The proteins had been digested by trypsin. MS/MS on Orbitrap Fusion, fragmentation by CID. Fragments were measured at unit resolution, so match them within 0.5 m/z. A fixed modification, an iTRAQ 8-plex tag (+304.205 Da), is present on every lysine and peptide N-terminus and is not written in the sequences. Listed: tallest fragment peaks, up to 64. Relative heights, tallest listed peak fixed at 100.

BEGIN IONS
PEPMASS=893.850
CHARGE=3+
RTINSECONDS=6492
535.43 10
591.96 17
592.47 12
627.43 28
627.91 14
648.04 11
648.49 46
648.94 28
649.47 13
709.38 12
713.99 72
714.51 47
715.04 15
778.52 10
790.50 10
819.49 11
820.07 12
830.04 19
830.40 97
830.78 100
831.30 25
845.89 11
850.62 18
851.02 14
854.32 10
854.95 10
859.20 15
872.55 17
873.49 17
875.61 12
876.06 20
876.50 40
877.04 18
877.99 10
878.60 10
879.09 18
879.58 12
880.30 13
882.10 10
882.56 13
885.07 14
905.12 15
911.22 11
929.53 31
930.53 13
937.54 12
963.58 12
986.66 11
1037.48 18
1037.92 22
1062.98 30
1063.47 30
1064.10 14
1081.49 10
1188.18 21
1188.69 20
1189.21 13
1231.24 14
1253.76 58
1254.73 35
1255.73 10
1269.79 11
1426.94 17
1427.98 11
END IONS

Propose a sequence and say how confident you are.
FKGQILMPNIGYGSNK (firm)

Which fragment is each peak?
709.38 (y4), 872.55 (y5), 929.53 (y6), 1253.76 (y9), 627.43 (y9^2), 535.43 (b4^2), 591.96 (b5^2), 648.49 (b6^2), 1426.94 (b7), 713.99 (b7^2), 819.49 (b9^2), 876.50 (b10^2), 930.53 (y6+i), 1254.73 (y9+i), 1427.98 (b7+i)

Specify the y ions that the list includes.
y4, y5, y6 and y9.

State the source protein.
Large ribosomal subunit protein eL32 (Rpl32, P62912), residues 49 to 64; number of other genes with the same peptide: 3.

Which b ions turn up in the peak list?
b4, b5, b6, b7, b9 and b10.